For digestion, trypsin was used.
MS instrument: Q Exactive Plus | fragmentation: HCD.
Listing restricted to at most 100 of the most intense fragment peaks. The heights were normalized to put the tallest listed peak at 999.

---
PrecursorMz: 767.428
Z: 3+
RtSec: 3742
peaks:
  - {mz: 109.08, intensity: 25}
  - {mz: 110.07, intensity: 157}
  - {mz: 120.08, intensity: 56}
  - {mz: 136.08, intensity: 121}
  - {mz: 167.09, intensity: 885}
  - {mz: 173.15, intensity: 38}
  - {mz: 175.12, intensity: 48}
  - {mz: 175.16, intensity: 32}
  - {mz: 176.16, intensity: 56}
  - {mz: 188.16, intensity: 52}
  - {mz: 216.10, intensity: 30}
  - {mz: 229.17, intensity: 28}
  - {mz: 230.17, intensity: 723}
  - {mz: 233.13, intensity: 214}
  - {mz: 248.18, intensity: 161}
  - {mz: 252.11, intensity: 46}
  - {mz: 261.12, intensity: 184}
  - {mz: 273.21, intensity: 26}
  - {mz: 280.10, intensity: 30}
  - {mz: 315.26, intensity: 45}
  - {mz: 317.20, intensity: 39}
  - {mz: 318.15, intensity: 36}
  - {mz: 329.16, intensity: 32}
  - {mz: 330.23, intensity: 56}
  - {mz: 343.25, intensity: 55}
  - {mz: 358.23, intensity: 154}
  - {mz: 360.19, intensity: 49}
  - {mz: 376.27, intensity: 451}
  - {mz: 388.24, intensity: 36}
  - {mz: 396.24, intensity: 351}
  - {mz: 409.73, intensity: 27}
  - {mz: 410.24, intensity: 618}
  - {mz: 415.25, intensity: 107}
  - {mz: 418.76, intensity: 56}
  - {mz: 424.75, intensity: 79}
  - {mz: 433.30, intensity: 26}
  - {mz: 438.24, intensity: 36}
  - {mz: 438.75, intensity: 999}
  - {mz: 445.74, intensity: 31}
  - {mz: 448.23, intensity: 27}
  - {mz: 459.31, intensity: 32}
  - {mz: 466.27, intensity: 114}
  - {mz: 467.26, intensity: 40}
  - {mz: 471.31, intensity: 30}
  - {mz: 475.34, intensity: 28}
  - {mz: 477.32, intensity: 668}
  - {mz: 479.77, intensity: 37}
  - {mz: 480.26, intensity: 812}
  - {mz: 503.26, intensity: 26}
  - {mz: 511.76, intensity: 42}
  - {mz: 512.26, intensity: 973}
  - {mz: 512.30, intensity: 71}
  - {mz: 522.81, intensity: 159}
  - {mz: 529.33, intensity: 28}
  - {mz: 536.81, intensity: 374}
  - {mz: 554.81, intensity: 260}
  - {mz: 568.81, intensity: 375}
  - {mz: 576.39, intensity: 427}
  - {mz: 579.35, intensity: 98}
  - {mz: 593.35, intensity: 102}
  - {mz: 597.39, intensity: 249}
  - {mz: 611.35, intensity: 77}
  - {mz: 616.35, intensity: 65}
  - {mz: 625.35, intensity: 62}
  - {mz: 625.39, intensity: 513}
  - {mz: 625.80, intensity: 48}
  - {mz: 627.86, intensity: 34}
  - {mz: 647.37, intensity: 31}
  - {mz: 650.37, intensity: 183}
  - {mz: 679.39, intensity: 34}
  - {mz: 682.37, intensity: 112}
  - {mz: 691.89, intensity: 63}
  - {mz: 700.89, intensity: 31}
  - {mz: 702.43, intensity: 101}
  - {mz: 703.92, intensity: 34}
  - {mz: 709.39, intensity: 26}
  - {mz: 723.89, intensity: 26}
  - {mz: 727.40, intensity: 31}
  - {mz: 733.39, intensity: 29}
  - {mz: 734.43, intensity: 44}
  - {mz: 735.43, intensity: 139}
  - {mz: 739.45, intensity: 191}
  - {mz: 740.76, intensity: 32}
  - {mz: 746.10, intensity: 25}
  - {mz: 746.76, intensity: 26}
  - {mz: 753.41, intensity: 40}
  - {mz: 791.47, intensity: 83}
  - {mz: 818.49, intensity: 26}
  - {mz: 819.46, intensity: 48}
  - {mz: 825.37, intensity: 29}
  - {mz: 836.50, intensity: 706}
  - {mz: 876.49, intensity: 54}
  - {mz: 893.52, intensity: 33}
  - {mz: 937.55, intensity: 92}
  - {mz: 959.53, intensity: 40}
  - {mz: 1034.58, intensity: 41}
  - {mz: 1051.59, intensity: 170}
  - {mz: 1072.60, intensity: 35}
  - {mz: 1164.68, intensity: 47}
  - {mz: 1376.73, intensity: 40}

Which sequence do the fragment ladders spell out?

The precursor m/z of 767.428 at charge 3+ translates to a neutral mass of 2299.262 Da.

Starting from water plus a proton (19.018), the y series reads from the C-terminus:
y1 376.27: +357.25 = K(+229.16)
y2 477.32: +101.05 = T
y3 576.39: +99.07 = V
y4 739.45: +163.06 = Y
y5 836.50: +97.05 = P
y6 937.55: +101.05 = T
y7 1051.59: +114.04 = N
y8 1164.68: +113.09 = L/I
Gap between the last y ion and the whole peptide (MH+): 1135.59 = a gap of unknown composition

The b series goes from the N-terminus, and its starting value is a proton (1.007):
b1 358.23: +357.22 = Q with the terminal +229.16
b2 415.25: +57.02 = G
b3 512.30: +97.05 = P
b4 625.39: +113.09 = L/I
b5 819.46: +194.07 = H(+57.02)
b6 876.49: +57.03 = G

b 876.49 plus y 1164.68 differs from the neutral mass plus two protons by 260.11 = tentatively L/I + M(+15.99), or P + Y, order unknown

Partial sequence: (+229.16)-QGPLH(+57.02)G<gap 260.11>LNTPYVTK(+229.16). I and L are not distinguished.

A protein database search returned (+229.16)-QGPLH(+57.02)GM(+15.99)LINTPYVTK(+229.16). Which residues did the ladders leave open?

The gap of 260.11 is M(+15.99)L, calculated 260.119.
Its calculated mass is 2299.276 Da, and the precursor gives 2299.262.

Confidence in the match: fairly confident
Ions assigned:
110.07,H immonium
136.08,Y immonium
216.10,internal NT
230.17,whole tag
233.13,internal PY-CO
252.11,internal H(+57.02)G
261.12,internal PY
318.15,internal GM(+15.99)L
330.23,a1
358.23,b1
360.19,internal PYV
376.27,y1
410.24,b5++
415.25,b2
418.76,y5++
438.75,b6++
459.31,y2-H2O
477.32,y2
503.26,b7-H2O++
512.26,b7++
512.30,b3
568.81,b8++
576.39,y3
597.39,a4
616.35,b9-H2O++
625.35,b9++
625.39,b4
682.37,b10++
723.89,b11-H2O++
739.45,y4
746.10,p-CH4SO+++
791.47,a5
818.49,y5-H2O
819.46,b5
836.50,y5
876.49,b6
937.55,y6
959.53,b7-CH4SO
1051.59,y7
1072.60,b8-CH4SO
1164.68,y8